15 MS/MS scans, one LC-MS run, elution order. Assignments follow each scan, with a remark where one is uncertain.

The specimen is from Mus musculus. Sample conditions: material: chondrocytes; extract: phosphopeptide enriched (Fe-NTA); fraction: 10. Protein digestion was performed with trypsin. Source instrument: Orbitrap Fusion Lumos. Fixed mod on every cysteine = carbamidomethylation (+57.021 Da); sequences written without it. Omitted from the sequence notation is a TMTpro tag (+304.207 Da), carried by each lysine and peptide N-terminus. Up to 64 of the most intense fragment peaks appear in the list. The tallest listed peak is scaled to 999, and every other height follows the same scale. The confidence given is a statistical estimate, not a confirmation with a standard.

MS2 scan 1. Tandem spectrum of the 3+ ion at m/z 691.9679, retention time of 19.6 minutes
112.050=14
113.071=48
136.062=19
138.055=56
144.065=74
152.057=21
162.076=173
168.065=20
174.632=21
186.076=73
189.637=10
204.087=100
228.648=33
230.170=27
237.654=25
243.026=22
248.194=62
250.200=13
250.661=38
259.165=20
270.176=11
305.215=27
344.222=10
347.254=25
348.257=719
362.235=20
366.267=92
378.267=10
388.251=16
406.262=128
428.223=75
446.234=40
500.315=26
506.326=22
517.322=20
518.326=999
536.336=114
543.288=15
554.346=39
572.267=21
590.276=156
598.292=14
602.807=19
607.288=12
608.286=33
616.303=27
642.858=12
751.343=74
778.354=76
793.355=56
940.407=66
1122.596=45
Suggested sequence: unidentified

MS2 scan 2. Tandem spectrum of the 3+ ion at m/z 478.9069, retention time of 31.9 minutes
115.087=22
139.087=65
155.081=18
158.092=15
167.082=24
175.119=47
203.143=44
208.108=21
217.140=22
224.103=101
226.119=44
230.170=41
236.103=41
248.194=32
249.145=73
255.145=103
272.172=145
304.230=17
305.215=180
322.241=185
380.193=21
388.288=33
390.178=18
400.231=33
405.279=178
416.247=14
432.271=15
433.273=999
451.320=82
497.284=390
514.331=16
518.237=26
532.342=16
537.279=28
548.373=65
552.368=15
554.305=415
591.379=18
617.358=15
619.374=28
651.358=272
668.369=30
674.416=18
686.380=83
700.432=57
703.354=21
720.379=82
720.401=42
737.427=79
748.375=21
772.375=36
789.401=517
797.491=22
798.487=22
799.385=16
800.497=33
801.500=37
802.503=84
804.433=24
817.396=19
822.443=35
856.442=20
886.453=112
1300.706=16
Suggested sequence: QPSS[Phospho]PGPQPR
Confidence: 98%
Also possible: none found
Modified residues: phosphorylation on S4
Formula: C52[13C]7H97N16[15N]2O21P
Share of listed intensity explained: 59%
Bonds covered: 8 of 9
Interpreted peaks:
mz,ion
155.08,internal PG
158.09,y1-NH3
175.12,y1
226.12,internal PQ
249.15,y4 2+
255.15,y2-NH3
272.17,y2
305.22,whole tag
380.19,internal PGPQ
400.23,y3
405.28,a1
433.27,b1
497.28,y4
537.28,y5-NH3
554.31,y5
617.36,b3
651.36,y6
686.38,b4-H3PO4
720.38,y7-H3PO4

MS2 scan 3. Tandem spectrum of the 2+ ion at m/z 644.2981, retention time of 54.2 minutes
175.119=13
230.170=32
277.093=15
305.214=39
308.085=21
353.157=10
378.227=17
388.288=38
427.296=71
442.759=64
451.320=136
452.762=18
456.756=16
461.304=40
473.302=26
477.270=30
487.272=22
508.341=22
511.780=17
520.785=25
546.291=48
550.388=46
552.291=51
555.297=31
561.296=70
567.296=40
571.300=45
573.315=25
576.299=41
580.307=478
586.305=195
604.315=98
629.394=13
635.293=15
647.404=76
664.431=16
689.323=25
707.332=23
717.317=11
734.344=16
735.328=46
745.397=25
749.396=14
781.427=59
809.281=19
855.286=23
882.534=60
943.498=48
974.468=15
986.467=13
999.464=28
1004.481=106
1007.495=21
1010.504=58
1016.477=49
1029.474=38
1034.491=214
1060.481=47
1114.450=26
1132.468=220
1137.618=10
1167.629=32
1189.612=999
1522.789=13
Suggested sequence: unassigned

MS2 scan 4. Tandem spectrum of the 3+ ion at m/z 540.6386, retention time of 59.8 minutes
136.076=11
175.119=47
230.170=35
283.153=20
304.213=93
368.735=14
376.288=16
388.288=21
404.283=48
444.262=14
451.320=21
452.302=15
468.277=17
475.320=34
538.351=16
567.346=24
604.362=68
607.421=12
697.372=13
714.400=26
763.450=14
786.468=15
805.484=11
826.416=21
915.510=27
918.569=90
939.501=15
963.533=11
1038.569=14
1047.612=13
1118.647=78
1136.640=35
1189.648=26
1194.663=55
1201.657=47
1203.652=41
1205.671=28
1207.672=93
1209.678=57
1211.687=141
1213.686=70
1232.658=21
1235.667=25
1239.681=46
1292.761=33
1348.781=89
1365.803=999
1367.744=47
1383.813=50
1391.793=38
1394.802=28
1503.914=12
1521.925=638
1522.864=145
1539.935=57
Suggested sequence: VAELS[Phospho]EKR
Confidence: 98%
Also possible: none found
Modified residues: phosphorylation on S5
Formula: C55[13C]14H121N14[15N]4O23P
Share of listed intensity explained: 16%
Bonds covered: 6 of 7
Interpreted peaks:
mz,ion
175.12,y1
304.21,y2 2+
368.74,y3 2+
376.29,a1
404.28,b1
475.32,b2
604.36,b3
607.42,y2
714.40,b7-H2O 2+
786.47,b5-H3PO4
805.48,y4-H3PO4
915.51,b6-H3PO4
918.57,y5-H3PO4
1047.61,y6-H3PO4
1118.65,y7-H3PO4

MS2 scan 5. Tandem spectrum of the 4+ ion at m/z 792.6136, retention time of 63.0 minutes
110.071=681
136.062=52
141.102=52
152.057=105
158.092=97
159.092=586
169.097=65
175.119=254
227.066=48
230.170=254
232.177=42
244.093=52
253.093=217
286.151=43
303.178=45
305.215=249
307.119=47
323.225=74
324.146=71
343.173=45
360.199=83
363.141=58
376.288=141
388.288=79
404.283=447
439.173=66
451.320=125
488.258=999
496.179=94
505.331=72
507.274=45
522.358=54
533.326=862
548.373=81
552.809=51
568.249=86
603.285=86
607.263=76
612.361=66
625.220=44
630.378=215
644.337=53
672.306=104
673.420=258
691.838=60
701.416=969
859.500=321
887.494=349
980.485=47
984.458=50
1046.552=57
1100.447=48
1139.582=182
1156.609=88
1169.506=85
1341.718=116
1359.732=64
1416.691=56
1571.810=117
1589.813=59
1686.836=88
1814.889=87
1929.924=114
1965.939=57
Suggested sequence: VEPAWHDQDETS[Phospho]SVKS[Phospho]DGAGGAR
Confidence: 40%
Also possible: VEPAWHDQDETSS[Phospho]VKS[Phospho]DGAGGAR - 30%; VEPAWHDQDET[Phospho]SSVKS[Phospho]DGAGGAR - 25%
Interpreted peaks (best match):
mz,ion
110.07,imm(H)
141.10,internal PA-CO
158.09,y1-NH3
159.09,imm(W)
169.10,internal PA
175.12,y1
244.09,internal DQ
253.09,internal HD
286.15,y3-NH3
303.18,y3
305.22,whole tag
324.15,internal WH
343.17,y4-NH3
360.20,y4
376.29,a1
404.28,b1
439.17,internal WHD
488.26,y6
496.18,internal HDQD
505.33,a2
533.33,b2
552.81,y9-H3PO4 2+
603.29,y7
607.26,internal PAWHD
630.38,b3
672.31,y8-H3PO4
673.42,a4
691.84,b9 2+
701.42,b4
859.50,a5
887.49,b5
1139.58,b7

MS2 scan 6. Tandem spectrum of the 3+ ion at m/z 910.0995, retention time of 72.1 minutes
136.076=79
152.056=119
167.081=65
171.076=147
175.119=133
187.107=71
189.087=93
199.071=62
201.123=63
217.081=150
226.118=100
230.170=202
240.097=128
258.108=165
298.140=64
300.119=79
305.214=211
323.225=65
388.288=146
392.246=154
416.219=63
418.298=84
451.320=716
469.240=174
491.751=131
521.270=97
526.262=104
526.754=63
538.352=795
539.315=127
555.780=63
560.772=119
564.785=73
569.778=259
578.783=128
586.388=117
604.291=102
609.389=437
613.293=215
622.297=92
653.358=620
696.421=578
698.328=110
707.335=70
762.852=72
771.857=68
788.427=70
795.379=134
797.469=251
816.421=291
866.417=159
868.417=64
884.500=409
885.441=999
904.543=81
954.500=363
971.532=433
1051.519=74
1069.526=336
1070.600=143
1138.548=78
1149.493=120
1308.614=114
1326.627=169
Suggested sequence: SFNYS[Phospho]PSSSTSEVSSTSASK
Confidence: 99%
Also possible: none found
Modified residues: phosphorylation on S5
Formula: C100[13C]14H181N24[15N]4O46P
Share of listed intensity explained: 63%
Bonds covered: 12 of 19
Interpreted peaks:
mz,ion
136.08,imm(Y)
171.08,internal ST-H2O
187.11,internal VS
189.09,internal ST
199.07,internal SE-H2O
217.08,internal SE
305.21,whole tag
392.25,b1
451.32,y1
538.35,y2
539.32,b2
609.39,y3
653.36,b3
696.42,y4
788.43,a4
797.47,y5
816.42,b4
884.50,y6
885.44,b5-H3PO4
954.50,y7-NH3
971.53,y7
1069.53,b7-H3PO4
1070.60,y8
1149.49,b7-H2O

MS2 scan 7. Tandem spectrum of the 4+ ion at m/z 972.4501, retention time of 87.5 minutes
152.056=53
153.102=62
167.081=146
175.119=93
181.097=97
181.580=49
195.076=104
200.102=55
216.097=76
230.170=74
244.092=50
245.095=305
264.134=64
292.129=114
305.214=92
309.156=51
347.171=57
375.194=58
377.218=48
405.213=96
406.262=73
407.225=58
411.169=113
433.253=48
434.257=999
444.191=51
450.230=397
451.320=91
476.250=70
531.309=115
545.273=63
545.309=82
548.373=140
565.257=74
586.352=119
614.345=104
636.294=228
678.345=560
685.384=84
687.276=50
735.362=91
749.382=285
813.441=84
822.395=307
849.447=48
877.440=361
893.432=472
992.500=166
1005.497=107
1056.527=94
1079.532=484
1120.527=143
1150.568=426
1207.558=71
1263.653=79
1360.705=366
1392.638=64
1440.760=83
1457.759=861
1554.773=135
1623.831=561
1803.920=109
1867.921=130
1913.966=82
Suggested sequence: EPM[Oxidation]AQQDSGQNTSVQPM[Oxidation]PS[Phospho]PPLASVASVADSSTR
Confidence: 98%
Also possible: none found
Modified residues: oxidation on M3, oxidation on M17 and phosphorylation on S19
Formula: C150[13C]7H258N43[15N]2O63PS2
Share of listed intensity explained: 79%
Bonds covered: 22 of 33
Interpreted peaks:
mz,ion
175.12,y1
200.10,internal AQ
216.10,internal NT
244.09,internal QD
245.10,internal PM[Oxidation]
305.21,whole tag
406.26,a1
434.26,b1
444.19,internal PM[Oxidation]AQ
450.23,y4
531.31,b2
565.26,y5
614.35,b3-CH4SO
636.29,y6
678.35,b3
685.38,b4-CH4SO
687.28,internal PM[Oxidation]AQQD
735.36,y7
749.38,b4
813.44,b5-CH4SO
822.40,y8
849.45,a5
877.44,b5
893.43,y9
992.50,y10
1005.50,b6
1056.53,b7-CH4SO
1079.53,y11
1120.53,b7
1150.57,y12
1207.56,b8
1263.65,y13
1360.71,y14
1392.64,b10
1457.76,y15
1623.83,y17-H3PO4
1867.92,y19-H3PO4

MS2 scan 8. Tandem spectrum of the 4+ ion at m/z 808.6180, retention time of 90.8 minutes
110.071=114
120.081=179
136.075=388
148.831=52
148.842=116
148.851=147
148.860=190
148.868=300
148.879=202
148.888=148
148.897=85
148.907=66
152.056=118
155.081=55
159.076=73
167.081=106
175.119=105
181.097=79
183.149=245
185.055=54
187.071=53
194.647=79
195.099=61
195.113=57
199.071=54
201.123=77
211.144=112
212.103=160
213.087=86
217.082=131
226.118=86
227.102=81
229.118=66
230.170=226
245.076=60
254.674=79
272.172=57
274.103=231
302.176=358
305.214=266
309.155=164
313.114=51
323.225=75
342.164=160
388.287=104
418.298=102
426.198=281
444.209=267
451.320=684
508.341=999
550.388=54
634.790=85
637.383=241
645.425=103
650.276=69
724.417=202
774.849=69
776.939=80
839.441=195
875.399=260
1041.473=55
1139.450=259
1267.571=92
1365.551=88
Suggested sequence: none found

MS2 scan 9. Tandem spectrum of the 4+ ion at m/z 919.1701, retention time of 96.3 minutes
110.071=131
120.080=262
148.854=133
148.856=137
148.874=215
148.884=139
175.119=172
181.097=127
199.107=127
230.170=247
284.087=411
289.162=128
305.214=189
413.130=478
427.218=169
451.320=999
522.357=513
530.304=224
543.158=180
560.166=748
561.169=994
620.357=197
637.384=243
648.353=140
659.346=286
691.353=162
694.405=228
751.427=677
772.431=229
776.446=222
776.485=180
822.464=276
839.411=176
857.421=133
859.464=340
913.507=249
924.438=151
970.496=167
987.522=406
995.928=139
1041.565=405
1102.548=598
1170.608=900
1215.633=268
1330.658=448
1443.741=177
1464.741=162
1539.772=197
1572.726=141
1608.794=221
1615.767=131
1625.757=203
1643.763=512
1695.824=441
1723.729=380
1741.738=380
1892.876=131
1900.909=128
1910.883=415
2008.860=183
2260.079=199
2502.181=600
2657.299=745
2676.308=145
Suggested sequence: SNS[Phospho]FSDEREFSAPST[Phospho]PTGTLEFAGGDAK
Confidence: 30%
Also possible: SNS[Phospho]FSDEREFSAPS[Phospho]TPTGTLEFAGGDAK - 20%; SNSFS[Phospho]DEREFSAPST[Phospho]PTGTLEFAGGDAK - 10%; SNSFS[Phospho]DEREFSAPS[Phospho]TPTGTLEFAGGDAK - 5%; anything else - 35%
Interpreted peaks (best match):
mz,ion
120.08,imm(F)
305.21,whole tag
451.32,y1
522.36,y2
620.36,y3-NH3
637.38,y3
694.41,y4
751.43,y5
822.46,y6
924.44,b6-H3PO4
1572.73,b11-H3PO4
1643.76,b12-H3PO4
1723.73,b12-H2O
1741.74,b12
2008.86,b15-H3PO4

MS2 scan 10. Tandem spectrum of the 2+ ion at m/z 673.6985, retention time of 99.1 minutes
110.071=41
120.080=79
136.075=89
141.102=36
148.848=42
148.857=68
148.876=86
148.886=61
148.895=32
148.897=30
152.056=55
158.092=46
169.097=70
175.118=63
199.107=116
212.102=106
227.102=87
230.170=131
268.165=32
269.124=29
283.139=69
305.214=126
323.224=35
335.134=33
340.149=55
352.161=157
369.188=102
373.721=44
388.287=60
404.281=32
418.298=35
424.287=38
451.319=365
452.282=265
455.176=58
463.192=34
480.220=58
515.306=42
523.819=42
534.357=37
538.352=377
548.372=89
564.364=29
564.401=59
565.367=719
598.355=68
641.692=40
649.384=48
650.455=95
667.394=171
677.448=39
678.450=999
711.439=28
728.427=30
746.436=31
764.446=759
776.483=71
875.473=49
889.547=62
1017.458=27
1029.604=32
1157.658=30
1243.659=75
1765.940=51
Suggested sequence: not identified

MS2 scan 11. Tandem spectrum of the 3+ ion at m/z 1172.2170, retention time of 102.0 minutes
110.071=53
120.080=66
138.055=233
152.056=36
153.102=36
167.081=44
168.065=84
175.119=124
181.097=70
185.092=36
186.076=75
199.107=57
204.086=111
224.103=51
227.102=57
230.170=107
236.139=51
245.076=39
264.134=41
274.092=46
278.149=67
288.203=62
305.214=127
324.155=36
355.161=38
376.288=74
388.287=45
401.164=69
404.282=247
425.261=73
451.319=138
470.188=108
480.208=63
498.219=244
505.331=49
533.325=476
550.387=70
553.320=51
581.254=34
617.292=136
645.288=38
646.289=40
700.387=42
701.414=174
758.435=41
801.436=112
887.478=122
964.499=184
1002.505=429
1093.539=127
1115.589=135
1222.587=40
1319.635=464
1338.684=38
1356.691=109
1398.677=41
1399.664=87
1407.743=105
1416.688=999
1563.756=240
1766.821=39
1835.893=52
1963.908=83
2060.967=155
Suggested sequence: VEPAGEDLGTT[Phospho]PPTSDFPPEEYTFQHLR
Confidence: 75%
Also possible: VEPAGEDLGT[Phospho]TPPTSDFPPEEYTFQHLR - 20%
Interpreted peaks (best match):
mz,ion
110.07,imm(H)
120.08,imm(F)
175.12,y1
181.10,internal PT-H2O
199.11,internal PT
227.10,internal EP
245.08,internal ED
288.20,y2
305.21,whole tag
324.16,internal PPE
355.16,internal EPAG
376.29,a1
401.16,internal PTSD
404.28,b1
425.26,y3
470.19,internal PAGED
498.22,internal PPTSD
505.33,a2
533.33,b2
553.32,y4
645.29,internal PPTSDF
700.39,y5
701.41,b4
758.44,b5
801.44,y6
887.48,b6
964.50,y7
1002.51,b7
1093.54,y8
1115.59,b8
1222.59,y9
1319.64,y10
1356.69,b11-H3PO4
1398.68,y11-H2O
1399.66,y11-NH3
1416.69,y11
1563.76,y12
1963.91,y16
2060.97,y17

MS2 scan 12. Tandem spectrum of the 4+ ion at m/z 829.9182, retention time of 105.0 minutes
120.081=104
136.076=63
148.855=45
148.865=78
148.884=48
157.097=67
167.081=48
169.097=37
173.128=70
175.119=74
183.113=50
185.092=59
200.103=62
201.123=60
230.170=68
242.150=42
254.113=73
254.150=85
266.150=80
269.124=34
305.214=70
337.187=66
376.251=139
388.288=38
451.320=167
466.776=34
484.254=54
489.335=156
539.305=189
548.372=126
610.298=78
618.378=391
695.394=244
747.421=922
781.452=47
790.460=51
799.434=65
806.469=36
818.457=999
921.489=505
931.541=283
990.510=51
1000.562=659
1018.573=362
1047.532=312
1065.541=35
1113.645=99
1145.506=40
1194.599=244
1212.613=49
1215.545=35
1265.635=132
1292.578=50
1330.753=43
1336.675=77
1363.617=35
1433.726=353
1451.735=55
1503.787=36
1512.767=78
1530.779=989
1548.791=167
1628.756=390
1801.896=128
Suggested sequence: ALEEALSIQASPSSPPAAFGS[Phospho]PEGVGGHLR
Confidence: 99%
Also possible: none found
Modified residues: phosphorylation on S21
Formula: C136[13C]7H228N37[15N]2O49P
Share of listed intensity explained: 85%
Bonds covered: 16 of 29
Interpreted peaks:
mz,ion
120.08,imm(F)
157.10,internal GV
167.08,internal SP-H2O
169.10,internal PA
173.13,internal LS-CO
175.12,y1
183.11,internal LS-H2O
185.09,internal SP
200.10,internal QA
201.12,internal LS
242.15,internal IQ
266.15,internal PPA
305.21,whole tag
337.19,internal PPAA
376.25,b1
484.25,internal PPAAF
489.34,b2
539.31,y5
618.38,b3
695.39,y7
747.42,b4
790.46,a5
818.46,b5
921.49,y9
931.54,b6
990.51,y10-H3PO4
1000.56,b7-H2O
1018.57,b7
1047.53,y11-H3PO4
1113.65,b8-H2O
1145.51,y11
1194.60,y12-H3PO4
1265.64,y13-H3PO4
1292.58,y12
1330.75,b10
1336.68,y14-H3PO4
1363.62,y13
1433.73,y15-H3PO4
1530.78,y16-H3PO4
1628.76,y16
1801.90,y19-H3PO4

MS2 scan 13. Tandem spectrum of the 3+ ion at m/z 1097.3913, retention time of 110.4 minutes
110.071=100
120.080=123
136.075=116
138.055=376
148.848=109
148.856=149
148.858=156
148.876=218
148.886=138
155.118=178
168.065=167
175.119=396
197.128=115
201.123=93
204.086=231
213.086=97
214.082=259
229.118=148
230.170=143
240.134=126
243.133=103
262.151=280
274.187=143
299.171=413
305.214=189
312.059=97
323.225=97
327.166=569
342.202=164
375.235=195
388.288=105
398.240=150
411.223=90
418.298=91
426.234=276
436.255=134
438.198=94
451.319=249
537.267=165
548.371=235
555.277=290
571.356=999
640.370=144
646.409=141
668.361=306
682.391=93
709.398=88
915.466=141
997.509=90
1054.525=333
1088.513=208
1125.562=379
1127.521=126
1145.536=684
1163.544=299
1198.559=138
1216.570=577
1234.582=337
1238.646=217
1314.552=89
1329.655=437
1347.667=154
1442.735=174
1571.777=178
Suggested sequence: none found

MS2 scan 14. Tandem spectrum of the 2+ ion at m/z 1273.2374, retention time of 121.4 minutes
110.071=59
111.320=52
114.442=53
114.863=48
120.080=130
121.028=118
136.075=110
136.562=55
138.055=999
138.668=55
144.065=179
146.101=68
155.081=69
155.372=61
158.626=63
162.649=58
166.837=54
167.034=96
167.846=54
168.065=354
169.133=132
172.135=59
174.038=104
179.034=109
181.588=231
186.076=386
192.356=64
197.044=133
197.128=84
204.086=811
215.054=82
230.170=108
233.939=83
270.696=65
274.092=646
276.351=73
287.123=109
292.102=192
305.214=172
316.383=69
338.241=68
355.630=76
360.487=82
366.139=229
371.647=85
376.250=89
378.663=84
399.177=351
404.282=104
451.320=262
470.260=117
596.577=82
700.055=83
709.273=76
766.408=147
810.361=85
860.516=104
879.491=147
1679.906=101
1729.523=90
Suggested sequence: unknown

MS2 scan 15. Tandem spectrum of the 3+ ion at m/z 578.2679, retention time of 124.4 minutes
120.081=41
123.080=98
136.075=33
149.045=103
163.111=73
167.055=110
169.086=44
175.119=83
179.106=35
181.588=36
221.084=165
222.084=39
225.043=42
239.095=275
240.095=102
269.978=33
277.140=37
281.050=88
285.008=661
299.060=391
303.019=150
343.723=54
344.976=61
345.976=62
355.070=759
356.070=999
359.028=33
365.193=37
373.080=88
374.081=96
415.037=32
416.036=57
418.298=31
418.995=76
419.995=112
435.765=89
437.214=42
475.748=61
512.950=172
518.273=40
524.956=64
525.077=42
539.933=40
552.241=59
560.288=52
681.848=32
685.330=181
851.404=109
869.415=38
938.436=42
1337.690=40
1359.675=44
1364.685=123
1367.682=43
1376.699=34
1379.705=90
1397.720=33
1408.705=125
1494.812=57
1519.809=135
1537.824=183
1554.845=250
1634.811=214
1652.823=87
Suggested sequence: none found